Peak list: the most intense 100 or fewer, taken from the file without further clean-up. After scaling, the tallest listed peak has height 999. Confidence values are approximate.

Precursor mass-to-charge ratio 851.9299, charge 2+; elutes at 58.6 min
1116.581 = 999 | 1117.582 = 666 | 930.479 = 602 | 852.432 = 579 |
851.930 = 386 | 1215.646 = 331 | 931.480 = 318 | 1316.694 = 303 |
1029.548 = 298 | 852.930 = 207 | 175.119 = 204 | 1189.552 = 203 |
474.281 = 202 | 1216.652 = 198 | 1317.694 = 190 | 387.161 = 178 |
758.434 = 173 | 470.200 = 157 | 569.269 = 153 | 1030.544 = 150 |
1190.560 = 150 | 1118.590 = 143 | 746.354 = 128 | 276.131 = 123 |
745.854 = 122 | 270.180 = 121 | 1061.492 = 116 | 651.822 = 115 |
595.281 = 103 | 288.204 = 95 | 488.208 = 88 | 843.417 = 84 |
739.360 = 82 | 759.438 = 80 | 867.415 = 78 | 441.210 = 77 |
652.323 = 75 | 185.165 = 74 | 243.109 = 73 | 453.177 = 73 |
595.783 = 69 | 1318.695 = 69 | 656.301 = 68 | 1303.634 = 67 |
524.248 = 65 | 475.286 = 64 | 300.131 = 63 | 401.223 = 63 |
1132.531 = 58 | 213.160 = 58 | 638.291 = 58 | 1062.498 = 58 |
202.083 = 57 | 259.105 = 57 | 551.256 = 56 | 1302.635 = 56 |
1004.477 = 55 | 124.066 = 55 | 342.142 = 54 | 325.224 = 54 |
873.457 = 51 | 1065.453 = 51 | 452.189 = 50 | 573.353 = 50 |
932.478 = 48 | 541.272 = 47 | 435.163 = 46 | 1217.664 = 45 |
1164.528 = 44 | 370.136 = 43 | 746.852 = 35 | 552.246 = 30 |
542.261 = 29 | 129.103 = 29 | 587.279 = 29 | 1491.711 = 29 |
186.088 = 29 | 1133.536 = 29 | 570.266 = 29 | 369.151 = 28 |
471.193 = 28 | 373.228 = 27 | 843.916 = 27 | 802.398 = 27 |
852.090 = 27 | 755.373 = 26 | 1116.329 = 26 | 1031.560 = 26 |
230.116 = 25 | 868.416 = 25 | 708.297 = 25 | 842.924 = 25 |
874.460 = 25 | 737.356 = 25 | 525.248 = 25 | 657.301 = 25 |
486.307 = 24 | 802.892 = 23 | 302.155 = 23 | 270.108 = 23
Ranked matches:
1. SGGGQTVSVGDNAVWLR [near certain]
Chemical formula: C72H115N23O25 | Bonds covered: 13 of 16 | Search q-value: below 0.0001 | Protein: Permease YjgP/YjgQ family protein (Pden_0901, A1B0G8) | Position in protein: 137-153 | Protein's organism: Paracoccus denitrificans | Precursor neutral mass: 1701.845 Da
What each peak is: y1+ 175.119; int(GQ) 186.088; b3+ 202.083; int(GGQ) 243.109; b4+ 259.105; y2+ 288.204; int(GGGQ) 300.131; b5-H2O+ 369.151; b5-NH3+ 370.136; b5+ 387.161; b6-H2O+ 470.200; y3+ 474.281; y3+ isotope 475.286; b6+ 488.208; b7-H2O+ 569.269; y4+ 573.353; b7+ 587.279; b8-H2O+ 656.301; b8-H2O+ isotope 657.301; b9-H2O+ 755.373; y6+ 758.434; y6+ isotope 759.438; parent-H2O++ 842.924; parent-NH3++ 843.417; parent-NH3++ isotope 843.916; parent++ 851.930; parent++ isotope 852.432; parent++ 2nd isotope 852.930; y7+ 873.457; y7+ isotope 874.460; y8+ 930.479; y8+ isotope 931.480; y8+ 2nd isotope 932.478; y9+ 1029.548; y9+ isotope 1030.544; y10+ 1116.581; y10+ isotope 1117.582; y10+ 2nd isotope 1118.590; y11+ 1215.646; y11+ isotope 1216.652; y11+ 2nd isotope 1217.664; y12+ 1316.694; y12+ isotope 1317.694; y12+ 2nd isotope 1318.695

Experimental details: Source species: Paracoccus denitrificans SD1. Proteins were subjected to digestion with trypsin. MS instrument: Orbitrap Exploris 480 | fragmentation: HCD.